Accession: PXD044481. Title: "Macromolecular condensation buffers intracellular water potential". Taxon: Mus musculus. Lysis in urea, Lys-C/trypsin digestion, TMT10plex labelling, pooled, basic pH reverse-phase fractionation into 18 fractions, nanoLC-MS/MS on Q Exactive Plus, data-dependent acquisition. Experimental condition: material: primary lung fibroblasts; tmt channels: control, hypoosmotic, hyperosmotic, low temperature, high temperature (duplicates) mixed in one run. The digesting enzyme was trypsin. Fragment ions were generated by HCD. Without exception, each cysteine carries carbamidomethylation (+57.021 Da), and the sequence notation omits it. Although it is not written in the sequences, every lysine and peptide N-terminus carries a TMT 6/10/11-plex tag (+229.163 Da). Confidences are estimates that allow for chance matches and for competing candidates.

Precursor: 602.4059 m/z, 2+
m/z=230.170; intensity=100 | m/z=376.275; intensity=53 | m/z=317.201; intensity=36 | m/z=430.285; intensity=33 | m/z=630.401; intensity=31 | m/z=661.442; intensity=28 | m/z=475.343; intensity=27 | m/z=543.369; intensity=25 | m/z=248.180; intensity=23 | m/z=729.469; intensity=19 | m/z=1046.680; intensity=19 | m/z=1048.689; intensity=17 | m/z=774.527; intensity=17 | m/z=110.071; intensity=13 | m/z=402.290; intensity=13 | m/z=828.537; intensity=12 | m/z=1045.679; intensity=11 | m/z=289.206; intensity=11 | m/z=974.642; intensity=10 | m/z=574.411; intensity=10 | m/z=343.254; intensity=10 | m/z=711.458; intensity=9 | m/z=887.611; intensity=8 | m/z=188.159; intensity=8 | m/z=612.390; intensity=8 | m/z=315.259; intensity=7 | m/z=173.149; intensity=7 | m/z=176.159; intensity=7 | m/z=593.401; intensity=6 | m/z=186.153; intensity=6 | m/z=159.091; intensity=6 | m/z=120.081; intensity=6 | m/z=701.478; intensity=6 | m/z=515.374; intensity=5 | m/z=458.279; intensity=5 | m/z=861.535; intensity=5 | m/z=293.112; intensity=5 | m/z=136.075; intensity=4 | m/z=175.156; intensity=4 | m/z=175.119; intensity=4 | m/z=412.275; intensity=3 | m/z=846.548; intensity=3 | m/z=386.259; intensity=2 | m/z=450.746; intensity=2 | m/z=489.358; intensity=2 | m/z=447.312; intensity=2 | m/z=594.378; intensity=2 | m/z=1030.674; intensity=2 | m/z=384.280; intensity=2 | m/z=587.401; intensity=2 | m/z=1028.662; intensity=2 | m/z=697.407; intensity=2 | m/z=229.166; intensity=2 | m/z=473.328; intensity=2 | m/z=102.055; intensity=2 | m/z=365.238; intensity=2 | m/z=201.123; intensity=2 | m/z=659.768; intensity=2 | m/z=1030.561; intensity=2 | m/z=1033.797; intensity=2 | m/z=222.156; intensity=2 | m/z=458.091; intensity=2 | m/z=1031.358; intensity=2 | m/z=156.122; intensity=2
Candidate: SLLSVVK [99%]
Molecular formula: C50[13C]8H104N10[15N]2O14
Calculated monoisotopic mass: 1202.8004 Da
Share of listed intensity explained: 68%
Cleavages seen: 6 of 6
Taxon: Mus musculus
Order taken from the database: none
Peaks accounted for:
  201.123 internal LS
  230.170 tag ion
  289.206 a1
  317.201 b1
  376.275 y1
  402.290 a2
  412.275 b2-H2O
  430.285 b2
  475.343 y2
  515.374 a3
  543.369 b3
  574.411 y3
  593.401 prec-H2O++
  612.390 b4-H2O
  630.401 b4
  661.442 y4
  701.478 a5
  711.458 b5-H2O
  729.469 b5
  774.527 y5
  828.537 b6
  887.611 y6